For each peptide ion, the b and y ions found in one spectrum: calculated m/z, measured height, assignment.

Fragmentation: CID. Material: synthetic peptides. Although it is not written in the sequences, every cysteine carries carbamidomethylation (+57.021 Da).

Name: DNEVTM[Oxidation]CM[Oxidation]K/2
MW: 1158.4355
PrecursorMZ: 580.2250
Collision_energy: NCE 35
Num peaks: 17
230.077 166 b2
294.148 55 y2
301.111 14 y4 2+
359.120 291 b3
401.169 42 y6 2+
454.179 125 y3
458.188 319 b4
465.690 125 y7 2+
522.712 180 y8 2+
559.236 389 b5
601.214 208 y4
702.262 999 y5
706.271 83 b6
801.330 416 y6
866.302 28 b7
930.373 236 y7
1013.337 83 b8

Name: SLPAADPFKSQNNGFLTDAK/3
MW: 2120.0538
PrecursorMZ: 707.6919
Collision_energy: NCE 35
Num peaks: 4
783.899 285 y14 2+
841.413 214 y15 2+
952.463 143 b18 2+
960.976 999 y18 2+

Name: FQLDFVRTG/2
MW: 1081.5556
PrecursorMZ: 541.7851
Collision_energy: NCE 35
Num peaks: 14
177.087 10 y2
276.134 470 b2
333.188 160 y3
389.218 120 b3
432.257 120 y4
453.745 80 b7 2+
468.251 50 y8 2+
504.245 170 b4
579.325 130 y5
651.314 50 b5
694.352 380 y6
750.382 80 b6
807.436 999 y7
906.483 60 b7

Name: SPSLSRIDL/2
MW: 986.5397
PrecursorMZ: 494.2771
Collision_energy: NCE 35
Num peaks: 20
185.092 310 b2
247.129 180 y2
272.124 70 b3
314.674 30 b6 2+
358.719 20 y6 2+
360.213 50 y3
371.216 40 b7 2+
385.208 180 b4
402.235 170 y7 2+
428.730 769 b8 2+
450.761 689 y8 2+
472.240 170 b5
516.314 140 y4
603.346 999 y5
628.341 130 b6
716.430 260 y6
741.425 330 b7
803.462 659 y7
856.452 130 b8
900.515 20 y8

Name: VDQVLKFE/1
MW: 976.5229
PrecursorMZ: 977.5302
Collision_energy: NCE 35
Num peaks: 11
295.129 10 y2
343.161 130 b3
423.224 120 y3
442.230 90 b4
536.308 100 y4
555.314 290 b5
635.376 30 y5
683.409 80 b6
763.435 140 y6
830.477 999 b7
878.462 20 y7

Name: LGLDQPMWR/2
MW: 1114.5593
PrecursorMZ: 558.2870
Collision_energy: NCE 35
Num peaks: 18
171.113 20 b2
175.119 40 y1
284.197 50 b3
359.179 20 y5 2+
361.198 90 y2
399.224 210 b4
416.692 30 y6 2+
473.234 150 y7 2+
492.239 80 y3
501.745 50 y8 2+
527.282 230 b5
589.292 999 y4
717.350 340 y5
755.376 40 b7
832.377 310 y6
941.455 50 b8
945.461 50 y7
1002.483 90 y8

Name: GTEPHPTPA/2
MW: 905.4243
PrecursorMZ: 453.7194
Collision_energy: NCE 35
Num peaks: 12
159.076 160 b2
187.108 500 y2
288.119 100 b3
310.164 10 y6 2+
374.685 130 y7 2+
385.172 230 b4
409.196 150 b8 2+
425.209 50 y8 2+
522.231 320 b5
619.283 999 b6
720.331 559 b7
748.362 420 y7

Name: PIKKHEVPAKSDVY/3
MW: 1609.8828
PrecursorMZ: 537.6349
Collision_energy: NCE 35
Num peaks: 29
182.081 70 y1
211.144 50 b2
281.150 20 y2
302.700 20 b5 2+
339.239 10 b3
367.221 90 b6 2+
390.200 490 y7 2+
416.756 999 b7 2+
439.735 20 y8 2+
465.282 40 b8 2+
467.334 40 b4
483.209 30 y4
500.801 30 b9 2+
564.848 60 b10 2+
572.785 60 y10 2+
604.393 30 b5
608.364 20 b11 2+
611.304 20 y5
636.833 30 y11 2+
665.878 140 b12 2+
682.341 30 y6
700.880 180 y12 2+
715.412 729 b13 2+
733.436 40 b6
757.422 80 y13 2+
779.393 759 y7
832.504 250 b7
878.462 50 y8
1007.504 10 y9

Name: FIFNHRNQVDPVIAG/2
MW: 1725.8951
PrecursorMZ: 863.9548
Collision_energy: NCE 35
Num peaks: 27
260.160 10 y3
456.282 220 y5
522.271 20 b4
529.270 10 b8 2+
571.309 40 y6
578.804 50 b9 2+
603.323 10 y11 2+
636.318 529 b10 2+
659.330 30 b5
660.344 40 y12 2+
670.377 20 y7
684.844 110 b11 2+
734.378 529 b12 2+
790.421 20 y14 2+
790.920 999 b13 2+
798.436 40 y8
815.431 60 b6
826.439 849 b14 2+
912.479 10 y9
929.474 20 b7
1057.533 30 b8
1068.580 60 y10
1156.601 170 b9
1205.639 30 y11
1271.628 859 b10
1319.682 10 y12
1467.749 20 b12

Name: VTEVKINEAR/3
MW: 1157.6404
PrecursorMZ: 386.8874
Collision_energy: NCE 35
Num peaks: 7
201.123 150 b2
246.156 30 y2
365.714 20 y6 2+
375.199 20 y3
415.248 100 y7 2+
479.769 999 y8 2+
530.293 300 y9 2+

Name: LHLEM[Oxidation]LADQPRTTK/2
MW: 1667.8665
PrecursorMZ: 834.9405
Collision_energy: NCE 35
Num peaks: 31
251.150 45 b2
349.208 22 y3
364.234 79 b3
412.720 11 b7 2+
423.227 11 y7 2+
470.234 22 b8 2+
493.277 45 b4
505.309 34 y4
515.288 11 y9 2+
588.806 22 y10 2+
602.362 314 y5
640.312 56 b5
653.327 22 y11 2+
660.840 67 b11 2+
709.869 123 y12 2+
711.364 34 b12 2+
730.421 999 y6
753.396 168 b6
761.888 67 b13 2+
778.398 112 y13 2+
824.433 67 b7
845.448 101 y7
916.485 112 y8
939.460 763 b8
1029.569 90 y9
1067.519 191 b9
1176.604 56 y10
1305.647 101 y11
1320.673 22 b11
1418.731 90 y12
1522.768 22 b13

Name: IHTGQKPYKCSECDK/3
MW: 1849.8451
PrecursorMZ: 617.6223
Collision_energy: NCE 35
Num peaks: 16
251.150 210 b2
352.198 30 b3
422.170 20 y3
463.689 10 y7 2+
527.296 10 b9 2+
593.747 50 y9 2+
638.245 10 y5
657.794 20 y10 2+
715.348 10 b12 2+
750.334 240 y12 2+
798.276 50 y6
800.858 999 y13 2+
852.877 70 b14 2+
869.388 20 y14 2+
926.371 20 y7
1186.487 30 y9

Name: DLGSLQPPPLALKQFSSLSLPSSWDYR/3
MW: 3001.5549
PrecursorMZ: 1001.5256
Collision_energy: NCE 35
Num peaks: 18
338.182 10 y2
486.256 20 b5
614.314 70 b6
910.405 320 y7
947.028 50 b18 2+
957.491 10 y16 2+
990.544 20 b19 2+
1023.489 30 y8
1047.086 80 b20 2+
1110.521 80 y9
1146.605 30 y20 2+
1182.644 20 b23 2+
1195.131 999 y21 2+
1223.605 10 y10
1259.160 90 y22 2+
1315.703 40 y23 2+
1387.729 10 y25 2+
1397.670 10 y12